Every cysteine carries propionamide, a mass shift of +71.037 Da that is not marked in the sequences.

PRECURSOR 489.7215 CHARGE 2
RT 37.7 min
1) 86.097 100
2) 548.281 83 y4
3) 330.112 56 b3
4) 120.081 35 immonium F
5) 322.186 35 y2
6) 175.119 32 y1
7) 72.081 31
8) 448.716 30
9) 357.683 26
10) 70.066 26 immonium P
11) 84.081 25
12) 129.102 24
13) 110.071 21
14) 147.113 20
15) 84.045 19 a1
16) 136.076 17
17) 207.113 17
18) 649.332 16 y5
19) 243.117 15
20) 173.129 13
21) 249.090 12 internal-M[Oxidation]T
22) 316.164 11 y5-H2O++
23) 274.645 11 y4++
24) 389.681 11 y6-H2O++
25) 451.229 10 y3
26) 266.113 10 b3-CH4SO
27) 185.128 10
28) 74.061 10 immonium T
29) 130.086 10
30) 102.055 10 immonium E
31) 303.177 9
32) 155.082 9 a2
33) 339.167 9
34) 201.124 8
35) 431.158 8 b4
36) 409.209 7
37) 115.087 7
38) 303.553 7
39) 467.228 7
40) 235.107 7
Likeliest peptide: [Gln->pyro-Glu]-QAM[Oxidation]TPEFR
Posterior probability: 0.99
Molecular formula: C42H63N11O14S | Monoisotopic mass: 977.4277 Da | Error: +0.8 ppm | Share of listed intensity explained: 49% | Backbone bonds with an ion: 5 of 7 | From protein: Serine hydroxymethyltransferase, cytosolic (SHMT1, Q5E9P9) | Stretches of unproven order: Q1-M3

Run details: The analysed material came from Bos taurus. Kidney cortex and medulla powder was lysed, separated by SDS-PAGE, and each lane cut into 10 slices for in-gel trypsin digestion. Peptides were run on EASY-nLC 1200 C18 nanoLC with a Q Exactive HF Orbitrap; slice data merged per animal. Conditions of this sample: strain: German Holstein; material: kidney cortex and medulla; medium: total mixed ration, 15% crude protein. enzyme=trypsin. Acquired on Q Exactive HF.